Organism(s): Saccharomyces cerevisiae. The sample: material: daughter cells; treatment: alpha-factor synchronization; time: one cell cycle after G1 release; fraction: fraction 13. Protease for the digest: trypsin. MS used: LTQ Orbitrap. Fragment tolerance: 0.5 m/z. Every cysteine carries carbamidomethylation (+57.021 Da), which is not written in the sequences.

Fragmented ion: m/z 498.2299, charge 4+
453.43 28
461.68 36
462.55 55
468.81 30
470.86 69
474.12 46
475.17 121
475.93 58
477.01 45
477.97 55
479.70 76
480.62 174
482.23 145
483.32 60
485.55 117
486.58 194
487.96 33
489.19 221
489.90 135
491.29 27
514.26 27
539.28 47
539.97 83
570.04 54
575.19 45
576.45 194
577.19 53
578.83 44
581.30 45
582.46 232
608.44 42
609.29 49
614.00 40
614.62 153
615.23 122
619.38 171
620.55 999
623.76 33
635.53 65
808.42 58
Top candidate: MNEWCIEHHGNSGLTAK[+6.0201]
P(correct): 99%
Mods: a heavy SILAC label on K17 | Precursor error: -1.2 ppm | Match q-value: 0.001 | Source protein: Oligoribonuclease, mitochondrial (REX2, P54964) | Taxon: Saccharomyces cerevisiae | Stretches of unproven order: N2-E3, W4-I6, E7-H9, G10-N11, S12-K17
Marked peaks: 578.83 y11++, 582.46 y6, 619.38 b9++, 620.55 y16+++, 808.42 y14++